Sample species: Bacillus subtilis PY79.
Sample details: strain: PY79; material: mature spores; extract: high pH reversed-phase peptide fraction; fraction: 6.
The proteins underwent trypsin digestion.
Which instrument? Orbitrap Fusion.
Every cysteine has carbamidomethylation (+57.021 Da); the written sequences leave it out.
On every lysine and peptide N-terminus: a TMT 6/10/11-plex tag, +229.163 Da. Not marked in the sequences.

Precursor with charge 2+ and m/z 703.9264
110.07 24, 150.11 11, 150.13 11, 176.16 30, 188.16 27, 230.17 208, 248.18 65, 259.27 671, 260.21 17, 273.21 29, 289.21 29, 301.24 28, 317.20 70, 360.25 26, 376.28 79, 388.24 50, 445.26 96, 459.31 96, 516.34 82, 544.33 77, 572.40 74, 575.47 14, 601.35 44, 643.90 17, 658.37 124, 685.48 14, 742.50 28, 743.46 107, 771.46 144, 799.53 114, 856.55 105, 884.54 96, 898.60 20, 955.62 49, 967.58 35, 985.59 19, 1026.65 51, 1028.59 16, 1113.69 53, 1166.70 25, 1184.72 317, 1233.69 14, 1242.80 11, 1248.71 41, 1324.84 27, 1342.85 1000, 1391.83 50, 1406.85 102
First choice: SAGVGGIIM(+15.99)K [confident]
Modified residues: oxidation on M9
Error: +1.0 ppm
Matched intensity: 43%
Bonds covered: 9 of 9
Measured neutral mass: 1405.838 Da
Residues whose order the peaks leave open: none
Assigned peaks: 230.17 is tag ion, 289.21 is a1, 317.20 is b1, 360.25 is a2, 376.28 is y1, 388.24 is b2, 445.26 is b3, 459.31 is y2-CH4SO, 516.34 is a4, 544.33 is b4, 572.40 is y3-CH4SO, 601.35 is b5, 658.37 is b6, 685.48 is y4-CH4SO, 742.50 is y5-CH4SO, 743.46 is a7, 771.46 is b7, 799.53 is y6-CH4SO, 856.55 is a8, 884.54 is b8, 898.60 is y7-CH4SO, 955.62 is y8-CH4SO, 967.58 is b9-CH4SO, 1026.65 is y9-CH4SO, 1406.85 is parent